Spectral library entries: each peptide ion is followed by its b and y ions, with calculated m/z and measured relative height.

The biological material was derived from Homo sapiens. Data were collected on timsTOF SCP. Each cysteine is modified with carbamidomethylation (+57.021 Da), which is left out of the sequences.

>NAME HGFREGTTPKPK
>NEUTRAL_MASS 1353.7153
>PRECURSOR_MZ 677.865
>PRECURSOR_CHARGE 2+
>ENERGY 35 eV
#Ion m/z | rel_int | Ion
244.166 | 83 | y2
469.313 | 53 | y4
498.257 | 38 | b4
684.321 | 28 | b6
785.369 | 65 | b7
886.417 | 100 | b8
1111.564 | 17 | b10
1217.664 | 65 | y11
END

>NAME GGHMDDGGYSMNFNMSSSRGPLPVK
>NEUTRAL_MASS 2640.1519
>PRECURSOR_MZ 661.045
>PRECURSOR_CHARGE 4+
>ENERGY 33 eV
#Ion m/z | rel_int | Ion
252.109 | 36 | b3
343.234 | 55 | y3
383.150 | 55 | b4
470.782 | 71 | y9²⁺
489.175 | 65 | b10²⁺
498.177 | 44 | b5
514.298 | 66 | y10²⁺
579.819 | 79 | y11²⁺
613.203 | 24 | b6
636.840 | 48 | y12²⁺
710.374 | 71 | y13²⁺
727.246 | 49 | b8
767.396 | 100 | y14²⁺
832.916 | 51 | y15²⁺
853.525 | 27 | y8
876.432 | 66 | y16²⁺
890.310 | 19 | b9
940.557 | 12 | y9
957.964 | 45 | y17²⁺
1016.391 | 42 | b19²⁺
1027.589 | 46 | y10
1108.382 | 35 | b11
1222.425 | 40 | b12
END

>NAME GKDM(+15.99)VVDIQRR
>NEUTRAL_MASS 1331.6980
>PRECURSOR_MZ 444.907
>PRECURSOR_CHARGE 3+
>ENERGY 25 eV
#Ion m/z | rel_int | Ion
286.685 | 49 | y4²⁺
301.151 | 52 | b3
344.198 | 26 | y5²⁺
393.733 | 38 | y6²⁺
443.267 | 50 | y7²⁺
448.186 | 10 | b4
516.785 | 21 | y8²⁺
547.254 | 33 | b5
572.363 | 33 | y4
574.298 | 100 | y9²⁺
646.323 | 29 | b6
786.458 | 10 | y6
END

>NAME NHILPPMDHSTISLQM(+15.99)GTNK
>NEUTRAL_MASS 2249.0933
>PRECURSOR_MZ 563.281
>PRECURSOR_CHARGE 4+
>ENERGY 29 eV
#Ion m/z | rel_int | Ion
252.109 | 74 | b2
362.203 | 52 | y3
419.225 | 100 | y4
478.277 | 53 | b4
528.258 | 80 | b9²⁺
566.260 | 57 | y5
571.774 | 78 | b10²⁺
575.330 | 99 | b5
622.298 | 93 | b11²⁺
678.840 | 79 | b12²⁺
694.319 | 18 | y6
1052.501 | 53 | b19²⁺
END

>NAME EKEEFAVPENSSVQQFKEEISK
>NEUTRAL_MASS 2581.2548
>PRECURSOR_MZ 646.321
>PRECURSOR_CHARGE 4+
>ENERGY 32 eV
#Ion m/z | rel_int | Ion
234.145 | 19 | y2
347.229 | 36 | y3
367.208 | 31 | y6²⁺
367.671 | 39 | b6²⁺
387.187 | 20 | b3
417.206 | 34 | b7²⁺
476.271 | 20 | y4
516.230 | 25 | b4
530.253 | 12 | b9²⁺
568.801 | 15 | y9²⁺
587.275 | 35 | b10²⁺
605.314 | 23 | y5
618.335 | 37 | y10²⁺
661.851 | 43 | y11²⁺
663.298 | 8 | b5
705.367 | 17 | y12²⁺
733.409 | 30 | y6
734.336 | 59 | b6
762.389 | 44 | y13²⁺
826.910 | 56 | y14²⁺
833.404 | 26 | b7
875.436 | 100 | y15²⁺
880.477 | 15 | y7
1008.536 | 20 | y8
1059.499 | 7 | b9
1098.545 | 21 | y19²⁺
1136.595 | 26 | y9
1235.663 | 20 | y10
END

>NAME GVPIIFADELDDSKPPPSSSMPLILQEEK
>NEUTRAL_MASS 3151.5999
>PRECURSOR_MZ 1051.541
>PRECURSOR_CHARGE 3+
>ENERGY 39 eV
#Ion m/z | rel_int | Ion
254.150 | 38 | b3
276.155 | 77 | y2
367.234 | 95 | b4
405.198 | 62 | y3
480.318 | 93 | b5
627.386 | 54 | b6
646.341 | 57 | y5
698.424 | 55 | b7
778.405 | 78 | y14²⁺
826.932 | 100 | y15²⁺
890.979 | 84 | y16²⁺
934.495 | 49 | y17²⁺
942.493 | 46 | b9
969.562 | 56 | y8
992.009 | 65 | y18²⁺
1049.522 | 98 | y19²⁺
1055.577 | 38 | b10
1100.602 | 62 | y9
1106.064 | 30 | y20²⁺
1170.586 | 48 | y21²⁺
1263.618 | 78 | y23²⁺
1337.152 | 42 | y24²⁺
1500.758 | 53 | b14
END

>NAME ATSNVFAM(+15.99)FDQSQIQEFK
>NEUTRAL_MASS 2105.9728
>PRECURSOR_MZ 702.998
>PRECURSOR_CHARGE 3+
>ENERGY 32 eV
#Ion m/z | rel_int | Ion
294.181 | 46 | y2
374.167 | 100 | b4
423.224 | 44 | y3
440.232 | 36 | y7²⁺
473.235 | 90 | b5
504.261 | 81 | y8²⁺
551.282 | 77 | y4
620.304 | 53 | b6
635.309 | 53 | y10²⁺
664.366 | 92 | y5
691.341 | 34 | b7
708.827 | 64 | y11²⁺
792.425 | 53 | y6
817.880 | 70 | y13²⁺
838.376 | 37 | b8
879.457 | 61 | y7
924.435 | 50 | y15²⁺
985.445 | 16 | b9
1007.516 | 59 | y8
1100.472 | 30 | b10
1122.543 | 12 | y9
1269.611 | 11 | y10
END

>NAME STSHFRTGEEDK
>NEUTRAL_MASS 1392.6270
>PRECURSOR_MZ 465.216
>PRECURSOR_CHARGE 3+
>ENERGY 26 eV
#Ion m/z | rel_int | Ion
262.140 | 81 | y2
391.182 | 22 | y3
413.178 | 19 | b4
417.701 | 57 | y7²⁺
491.235 | 44 | y8²⁺
502.233 | 41 | b9²⁺
559.765 | 49 | y9²⁺
560.246 | 22 | b5
566.755 | 48 | b10²⁺
577.246 | 31 | y5
603.281 | 100 | y10²⁺
624.268 | 65 | b11²⁺
653.805 | 34 | y11²⁺
678.294 | 28 | y6
716.347 | 41 | b6
834.395 | 20 | y7
874.417 | 17 | b8
981.464 | 28 | y8
1003.459 | 18 | b9
END